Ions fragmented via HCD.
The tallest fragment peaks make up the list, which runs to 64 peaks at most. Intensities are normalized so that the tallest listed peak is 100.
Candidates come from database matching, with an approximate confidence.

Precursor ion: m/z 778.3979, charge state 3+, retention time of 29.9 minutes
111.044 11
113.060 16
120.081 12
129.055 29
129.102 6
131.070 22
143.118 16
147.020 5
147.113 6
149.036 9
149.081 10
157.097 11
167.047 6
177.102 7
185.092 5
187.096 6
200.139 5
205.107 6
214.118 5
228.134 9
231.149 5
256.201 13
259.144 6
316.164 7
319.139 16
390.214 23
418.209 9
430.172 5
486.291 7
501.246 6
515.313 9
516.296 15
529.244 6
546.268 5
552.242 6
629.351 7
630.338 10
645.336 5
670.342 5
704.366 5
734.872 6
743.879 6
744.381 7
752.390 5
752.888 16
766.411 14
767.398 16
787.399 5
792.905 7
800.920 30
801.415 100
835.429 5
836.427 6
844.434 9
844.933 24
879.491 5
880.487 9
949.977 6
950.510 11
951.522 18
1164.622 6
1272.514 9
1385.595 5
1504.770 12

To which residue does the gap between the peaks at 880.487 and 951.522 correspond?
The gap is 71.035, which matches alanine (A), residue mass 71.037.

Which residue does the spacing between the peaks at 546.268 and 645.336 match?
A gap of 99.068 fits valine (V), residue mass 99.068.

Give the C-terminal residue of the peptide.
It is proline (P).

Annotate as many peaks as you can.
516.296  y4
630.338  y5 +N
767.398  y6 +H
880.487  y7 +I
951.522  y8 +A
1164.622  y10 +NV
704.366  y12(2+) +NE
1504.770  y13 +P
752.888  y13(2+)
801.415  y14(2+) +P
844.933  y15(2+) +S
319.139  b4
418.209  b5 +V
546.268  b6 +Q
645.336  b7 +V
743.879  y13-H2O(2+)
744.381  y13-NH3(2+)
792.905  y14-NH3(2+)
836.427  y15-NH3(2+)
949.977  y17-NH3(2+)
529.244  b6-NH3
177.102  a2
390.214  a5
129.102  int GV-CO
157.097  int GV
185.092  int SP
200.139  int VQ-CO
214.118  int NV
228.134  int VQ
552.242  int PPNEN
120.081  immonium F

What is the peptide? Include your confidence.
GFGGVQVSPPNENVAIHNPFRP, 99%

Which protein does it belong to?
Alpha-amylase 1A (AMY1A, P0DUB6), residues 51 to 72; the same sequence is also encoded elsewhere (other genes: 3).

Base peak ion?
Peak m/z 801.415 -> y14(2+): the last 14 residues (PPNENVAIHNPFRP), charge 2+.

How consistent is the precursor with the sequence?
Calculated m/z 778.3977 implies an error of +0.3 ppm.